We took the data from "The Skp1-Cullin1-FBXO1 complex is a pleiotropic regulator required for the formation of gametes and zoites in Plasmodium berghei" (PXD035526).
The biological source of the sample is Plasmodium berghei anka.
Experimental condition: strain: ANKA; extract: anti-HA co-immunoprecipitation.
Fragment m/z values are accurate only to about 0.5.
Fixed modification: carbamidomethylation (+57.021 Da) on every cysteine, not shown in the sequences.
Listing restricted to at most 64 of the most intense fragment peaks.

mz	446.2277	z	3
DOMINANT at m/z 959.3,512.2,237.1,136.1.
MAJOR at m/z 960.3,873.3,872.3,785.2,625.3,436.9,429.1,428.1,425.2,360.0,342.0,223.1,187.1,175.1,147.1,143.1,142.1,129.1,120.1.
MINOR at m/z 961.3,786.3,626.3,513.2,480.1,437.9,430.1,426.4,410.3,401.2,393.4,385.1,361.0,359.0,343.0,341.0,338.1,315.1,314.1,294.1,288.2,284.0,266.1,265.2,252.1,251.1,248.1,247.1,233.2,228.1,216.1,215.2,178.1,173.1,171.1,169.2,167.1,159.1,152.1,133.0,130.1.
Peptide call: LTYSSCLSHLR (near certain, 99%)
Calculated mass: 1335.6605 Da | Precursor error: +0.6 ppm | Share of listed intensity explained: 43% | Neutral mass: 1335.661 Da | Stretches of unproven order: L1-T2
Peak labels: 175.1 (y1 +R), 288.2 (y2 +L), 425.2 (y3 +H), 512.2 (y4 +S), 625.3 (y5 +L), 785.2 (y6 +C), 393.4 (y6^2+), 872.3 (y7 +S), 436.9 (y7^2+), 959.3 (y8 +S), 480.1 (y8^2+), 215.2 (b2 +LT), 187.1 (a2), 136.1 (Y immonium), 513.2 (y4 isotope), 626.3 (y5 isotope), 786.3 (y6 isotope), 873.3 (y7 isotope), 960.3 (y8 isotope)